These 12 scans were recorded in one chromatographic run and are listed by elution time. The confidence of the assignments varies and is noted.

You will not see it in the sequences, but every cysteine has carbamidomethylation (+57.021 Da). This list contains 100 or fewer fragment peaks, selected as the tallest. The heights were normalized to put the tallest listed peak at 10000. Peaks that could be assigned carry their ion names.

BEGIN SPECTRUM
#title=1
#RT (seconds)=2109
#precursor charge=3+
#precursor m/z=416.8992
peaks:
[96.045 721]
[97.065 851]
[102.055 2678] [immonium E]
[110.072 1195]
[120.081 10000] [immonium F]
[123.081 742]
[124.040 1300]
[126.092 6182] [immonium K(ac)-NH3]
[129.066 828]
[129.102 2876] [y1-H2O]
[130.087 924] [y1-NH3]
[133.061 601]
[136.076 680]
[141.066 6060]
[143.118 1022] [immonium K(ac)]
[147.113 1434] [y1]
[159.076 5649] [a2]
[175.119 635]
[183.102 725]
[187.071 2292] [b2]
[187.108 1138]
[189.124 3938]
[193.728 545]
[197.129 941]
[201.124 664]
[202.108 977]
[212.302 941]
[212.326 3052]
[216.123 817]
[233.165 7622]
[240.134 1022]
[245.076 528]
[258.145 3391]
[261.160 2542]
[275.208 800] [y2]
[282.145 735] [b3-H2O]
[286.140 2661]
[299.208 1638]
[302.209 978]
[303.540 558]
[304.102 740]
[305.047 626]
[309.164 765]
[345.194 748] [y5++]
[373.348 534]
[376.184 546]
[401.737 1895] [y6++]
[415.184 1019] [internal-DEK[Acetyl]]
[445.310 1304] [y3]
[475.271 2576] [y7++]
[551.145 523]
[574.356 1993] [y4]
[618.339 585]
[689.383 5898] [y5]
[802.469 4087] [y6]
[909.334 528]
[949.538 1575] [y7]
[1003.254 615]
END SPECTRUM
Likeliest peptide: GEIFLDEK[Acetyl]KK
Posterior probability: 0.75
Competing matches: GEIFLDEKK[Acetyl]K, 0.25
Same sequence; the site is what is uncertain.

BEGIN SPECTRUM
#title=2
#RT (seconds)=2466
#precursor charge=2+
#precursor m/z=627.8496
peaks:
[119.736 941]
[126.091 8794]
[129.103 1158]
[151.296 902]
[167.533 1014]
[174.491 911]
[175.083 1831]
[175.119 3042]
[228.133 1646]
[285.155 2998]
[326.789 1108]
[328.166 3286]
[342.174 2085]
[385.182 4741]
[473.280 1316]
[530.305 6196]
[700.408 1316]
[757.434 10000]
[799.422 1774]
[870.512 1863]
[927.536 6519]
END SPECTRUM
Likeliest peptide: no confident match

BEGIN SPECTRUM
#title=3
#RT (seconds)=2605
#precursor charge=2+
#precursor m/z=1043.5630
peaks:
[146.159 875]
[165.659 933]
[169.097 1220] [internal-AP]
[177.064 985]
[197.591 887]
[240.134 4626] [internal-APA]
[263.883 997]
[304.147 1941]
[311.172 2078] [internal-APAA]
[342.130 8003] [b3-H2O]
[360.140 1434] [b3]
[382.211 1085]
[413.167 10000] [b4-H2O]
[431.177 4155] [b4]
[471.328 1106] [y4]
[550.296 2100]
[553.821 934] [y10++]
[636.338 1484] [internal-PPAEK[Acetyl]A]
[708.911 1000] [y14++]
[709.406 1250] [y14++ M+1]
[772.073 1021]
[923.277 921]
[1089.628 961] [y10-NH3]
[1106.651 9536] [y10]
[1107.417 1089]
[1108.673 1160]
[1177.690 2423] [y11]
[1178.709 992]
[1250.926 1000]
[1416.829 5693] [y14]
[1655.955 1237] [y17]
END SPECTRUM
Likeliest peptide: [Acetyl]-SETAPAAPAAAPPAEK[Acetyl]APVKK
Posterior probability: 0.85

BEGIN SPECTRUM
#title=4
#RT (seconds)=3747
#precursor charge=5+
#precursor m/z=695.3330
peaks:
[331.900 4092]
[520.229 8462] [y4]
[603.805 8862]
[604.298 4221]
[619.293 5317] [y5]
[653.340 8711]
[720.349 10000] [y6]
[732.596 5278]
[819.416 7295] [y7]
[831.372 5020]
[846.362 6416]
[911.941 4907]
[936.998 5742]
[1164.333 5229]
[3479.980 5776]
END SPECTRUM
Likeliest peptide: HGMTLTSM[Oxidation]YQNSNIQIHHYPNGIVTVNCAR
Posterior probability: 0.40
Competing matches: HGM[Oxidation]TLTSMYQNSNIQIHHYPNGIVTVNCAR, 0.20
Same sequence; the site is what is uncertain.

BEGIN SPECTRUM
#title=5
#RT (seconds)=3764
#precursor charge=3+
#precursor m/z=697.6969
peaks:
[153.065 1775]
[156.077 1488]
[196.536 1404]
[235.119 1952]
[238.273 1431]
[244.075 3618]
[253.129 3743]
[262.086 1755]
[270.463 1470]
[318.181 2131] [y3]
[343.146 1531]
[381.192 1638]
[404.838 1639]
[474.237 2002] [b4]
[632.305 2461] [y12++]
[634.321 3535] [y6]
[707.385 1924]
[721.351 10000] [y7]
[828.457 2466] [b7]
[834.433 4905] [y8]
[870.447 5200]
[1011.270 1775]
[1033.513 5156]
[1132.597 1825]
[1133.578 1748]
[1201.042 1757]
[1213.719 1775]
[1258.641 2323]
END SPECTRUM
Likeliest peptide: KMDVLK[Acetyl]ATAEQISSQTGNK
Posterior probability: 0.85

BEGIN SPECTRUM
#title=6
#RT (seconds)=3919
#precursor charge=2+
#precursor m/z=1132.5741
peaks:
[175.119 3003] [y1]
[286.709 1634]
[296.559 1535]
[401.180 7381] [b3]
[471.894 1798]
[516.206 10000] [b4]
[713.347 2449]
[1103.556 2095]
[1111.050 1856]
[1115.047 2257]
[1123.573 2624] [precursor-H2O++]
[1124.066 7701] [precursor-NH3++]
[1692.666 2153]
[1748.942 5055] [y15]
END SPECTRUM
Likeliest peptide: REDDKLVVECVMK[Acetyl]GVTSTR
Posterior probability: 0.35
Competing matches: REDDK[Acetyl]LVVECVMKGVTSTR, 0.25
Same sequence; the site is what is uncertain.

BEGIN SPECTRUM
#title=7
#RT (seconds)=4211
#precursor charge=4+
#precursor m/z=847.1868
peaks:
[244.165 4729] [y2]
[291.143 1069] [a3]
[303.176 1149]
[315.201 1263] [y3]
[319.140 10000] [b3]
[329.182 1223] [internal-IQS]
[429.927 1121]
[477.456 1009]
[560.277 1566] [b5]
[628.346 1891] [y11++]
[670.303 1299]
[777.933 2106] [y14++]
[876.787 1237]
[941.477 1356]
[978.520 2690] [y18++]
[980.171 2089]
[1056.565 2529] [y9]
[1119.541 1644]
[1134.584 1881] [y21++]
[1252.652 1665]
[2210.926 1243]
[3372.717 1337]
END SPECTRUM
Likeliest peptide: NGFIQSLKDDPSQSTNVLGEAKK[Acetyl]LNESQAPK
Posterior probability: 0.80
Competing matches: NGFIQSLKDDPSQSTNVLGEAK[Acetyl]KLNESQAPK, 0.10
Same sequence; the site is what is uncertain.

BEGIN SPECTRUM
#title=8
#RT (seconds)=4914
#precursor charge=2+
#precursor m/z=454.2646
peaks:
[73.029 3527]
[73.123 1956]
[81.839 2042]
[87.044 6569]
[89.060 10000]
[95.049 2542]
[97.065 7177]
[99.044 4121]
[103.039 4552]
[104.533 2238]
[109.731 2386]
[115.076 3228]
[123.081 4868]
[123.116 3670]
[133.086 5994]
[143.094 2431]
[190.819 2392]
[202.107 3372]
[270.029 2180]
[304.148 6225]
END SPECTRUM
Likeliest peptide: no reliable match

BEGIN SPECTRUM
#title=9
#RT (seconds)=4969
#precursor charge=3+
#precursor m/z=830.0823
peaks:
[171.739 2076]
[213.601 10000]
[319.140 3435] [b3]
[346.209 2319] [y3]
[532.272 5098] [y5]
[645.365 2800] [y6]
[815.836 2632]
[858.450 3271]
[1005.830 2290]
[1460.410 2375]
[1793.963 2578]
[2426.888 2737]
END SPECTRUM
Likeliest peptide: NGFIQSLK[Acetyl]DDPSQSANVLGEAQK
Posterior probability: 0.60

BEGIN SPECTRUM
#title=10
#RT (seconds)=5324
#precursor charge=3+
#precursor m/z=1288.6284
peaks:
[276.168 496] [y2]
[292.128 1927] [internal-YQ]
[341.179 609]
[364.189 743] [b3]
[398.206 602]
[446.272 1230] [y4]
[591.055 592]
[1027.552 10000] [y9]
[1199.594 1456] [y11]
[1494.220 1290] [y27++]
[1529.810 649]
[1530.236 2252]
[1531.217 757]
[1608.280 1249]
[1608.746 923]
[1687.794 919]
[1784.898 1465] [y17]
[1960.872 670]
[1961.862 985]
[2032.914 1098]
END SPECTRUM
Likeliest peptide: SLYQSAGVAPESFEYIEAHGTGTK[Acetyl]VGDPQELNGITR
Posterior probability: 0.60

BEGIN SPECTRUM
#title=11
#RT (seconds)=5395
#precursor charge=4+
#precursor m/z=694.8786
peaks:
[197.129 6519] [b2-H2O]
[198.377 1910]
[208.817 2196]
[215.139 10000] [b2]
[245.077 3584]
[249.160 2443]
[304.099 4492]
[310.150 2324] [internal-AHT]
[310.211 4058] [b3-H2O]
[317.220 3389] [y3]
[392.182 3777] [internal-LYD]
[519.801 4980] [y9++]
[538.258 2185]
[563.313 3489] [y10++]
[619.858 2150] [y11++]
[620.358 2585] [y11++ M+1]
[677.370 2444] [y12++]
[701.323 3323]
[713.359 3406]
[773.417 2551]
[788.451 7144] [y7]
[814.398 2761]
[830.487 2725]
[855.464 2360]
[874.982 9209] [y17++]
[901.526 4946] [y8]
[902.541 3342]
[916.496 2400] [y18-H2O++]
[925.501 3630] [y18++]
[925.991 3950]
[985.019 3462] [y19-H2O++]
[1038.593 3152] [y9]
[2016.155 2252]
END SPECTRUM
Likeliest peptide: LTLYDIAHTPGVAADLSHIETK[Acetyl]AAVK
Posterior probability: 0.85
Competing matches: LTLYDIAHTPGVAADLSHIETKAAVK[Acetyl], 0.05
Same sequence; the site is what is uncertain.

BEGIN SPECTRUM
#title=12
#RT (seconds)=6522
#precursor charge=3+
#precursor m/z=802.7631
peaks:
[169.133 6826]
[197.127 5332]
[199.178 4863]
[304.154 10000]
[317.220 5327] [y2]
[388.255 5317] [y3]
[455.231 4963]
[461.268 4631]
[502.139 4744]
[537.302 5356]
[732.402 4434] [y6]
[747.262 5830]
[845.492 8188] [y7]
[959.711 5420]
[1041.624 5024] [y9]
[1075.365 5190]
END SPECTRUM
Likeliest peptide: WVDPNSPVLLEDPVLCALAK[Acetyl]K
Posterior probability: 0.75
Competing matches: WVDPNSPVLLEDPVLCALAKK[Acetyl], 0.15
Same sequence; the site is what is uncertain.

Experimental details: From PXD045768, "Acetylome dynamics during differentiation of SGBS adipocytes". The sample was obtained from Homo sapiens. Recorded for this sample: strain: SGBS; material: differentiating adipocytes (cells); treatment: adipogenic differentiation; extract: acetyl-lysine immunoaffinity enriched peptides. Digested with trypsin. Instrument of acquisition: Q Exactive HF.